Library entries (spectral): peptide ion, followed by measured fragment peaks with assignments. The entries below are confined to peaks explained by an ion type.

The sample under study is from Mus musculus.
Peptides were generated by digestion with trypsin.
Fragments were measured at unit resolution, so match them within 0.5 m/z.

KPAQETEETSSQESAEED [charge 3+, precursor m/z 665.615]
245.09 999 y2-H2O
297.18 242 b3
537.31 239 b5-NH3
554.28 408 b5
585.91 286 b11-H2O++
655.38 254 b6
723.46 239 b13++
784.54 411 b7
913.52 490 b8
914.52 255 b8 isotope
1014.50 406 b9
1083.56 244 b10-H2O
1101.57 263 b10
1188.66 189 b11
Chance of being right: 99%